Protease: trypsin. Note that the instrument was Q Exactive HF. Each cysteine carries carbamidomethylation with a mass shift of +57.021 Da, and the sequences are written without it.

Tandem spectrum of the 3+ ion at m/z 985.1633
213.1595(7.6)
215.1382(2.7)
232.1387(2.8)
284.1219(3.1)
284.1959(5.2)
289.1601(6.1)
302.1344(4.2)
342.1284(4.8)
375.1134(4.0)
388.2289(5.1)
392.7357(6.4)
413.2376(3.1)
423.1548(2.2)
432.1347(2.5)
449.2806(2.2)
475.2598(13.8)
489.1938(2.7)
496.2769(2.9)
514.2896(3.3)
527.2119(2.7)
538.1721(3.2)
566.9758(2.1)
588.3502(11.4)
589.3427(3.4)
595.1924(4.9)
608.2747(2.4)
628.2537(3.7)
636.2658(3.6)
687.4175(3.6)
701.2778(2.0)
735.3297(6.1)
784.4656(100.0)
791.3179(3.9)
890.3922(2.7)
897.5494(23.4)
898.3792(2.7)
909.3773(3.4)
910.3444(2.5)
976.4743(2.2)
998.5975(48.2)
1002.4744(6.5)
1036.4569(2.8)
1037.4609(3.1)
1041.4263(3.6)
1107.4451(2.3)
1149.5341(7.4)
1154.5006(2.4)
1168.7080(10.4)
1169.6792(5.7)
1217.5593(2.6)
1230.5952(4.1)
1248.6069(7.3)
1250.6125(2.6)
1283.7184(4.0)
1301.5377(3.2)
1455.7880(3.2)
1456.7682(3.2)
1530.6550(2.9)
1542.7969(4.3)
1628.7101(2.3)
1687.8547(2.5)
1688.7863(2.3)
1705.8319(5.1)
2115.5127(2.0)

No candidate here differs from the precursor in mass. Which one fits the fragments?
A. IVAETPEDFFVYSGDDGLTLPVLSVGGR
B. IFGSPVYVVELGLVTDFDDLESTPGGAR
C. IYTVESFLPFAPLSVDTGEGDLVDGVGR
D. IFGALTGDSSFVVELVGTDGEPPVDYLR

A

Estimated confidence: high, 99%
What each peak is:
ion	m/z
b2	213.1595
internal-LT	215.1382
y2	232.1387
internal-AET-H2O	284.1219
b3	284.1959
y3	289.1601
internal-AET	302.1344
internal-PED	342.1284
internal-SGDD	375.1134
y4	388.2289
y8(2+)	392.7357
b4	413.2376
y9(2+)	449.2806
y5	475.2598
internal-PEDF	489.1938
b5-H2O	496.2769
b5	514.2896
y6	588.3502
internal-PEDFF	636.2658
y7	687.4175
internal-PEDFFV	735.3297
y8	784.4656
y9	897.5494
y10	998.5975
b9	1002.4744
b10	1149.5341
y12	1168.7080
b11-H2O	1230.5952
b11	1248.6069
y13	1283.7184
y15	1455.7880
y16	1542.7969
y17-H2O	1687.8547